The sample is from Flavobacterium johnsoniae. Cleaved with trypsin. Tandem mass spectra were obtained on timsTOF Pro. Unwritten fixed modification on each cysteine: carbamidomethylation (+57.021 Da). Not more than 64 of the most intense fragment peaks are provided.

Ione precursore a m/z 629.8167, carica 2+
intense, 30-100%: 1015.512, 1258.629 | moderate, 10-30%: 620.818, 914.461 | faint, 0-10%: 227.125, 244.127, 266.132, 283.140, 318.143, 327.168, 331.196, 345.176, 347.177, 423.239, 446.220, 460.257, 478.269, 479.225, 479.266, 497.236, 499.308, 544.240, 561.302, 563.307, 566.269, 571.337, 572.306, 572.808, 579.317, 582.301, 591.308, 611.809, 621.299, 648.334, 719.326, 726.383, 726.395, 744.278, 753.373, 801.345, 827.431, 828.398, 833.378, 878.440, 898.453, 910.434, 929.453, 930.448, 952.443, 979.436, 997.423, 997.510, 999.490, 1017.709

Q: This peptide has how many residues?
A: It has 11 residues.

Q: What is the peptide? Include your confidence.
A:
1) DKTSTFTFSPK (confidence 0.99)

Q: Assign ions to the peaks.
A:
244.127 → b2
327.168 → b3-H2O
331.196 → y3
345.176 → b3
460.257 → y4-H2O
478.269 → y4
497.236 → int TFTF
561.302 → y5-H2O
563.307 → y10-H2O 2+
572.306 → y10 2+
572.808 → y10 2+ isotope
579.317 → y5
620.818 → p-H2O 2+
621.299 → p-NH3 2+
726.383 → y6
827.431 → y7
910.434 → b8-H2O
914.461 → y8
997.510 → y9-H2O
1015.512 → y9
1258.629 → p

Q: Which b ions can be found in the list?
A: b2 and b3.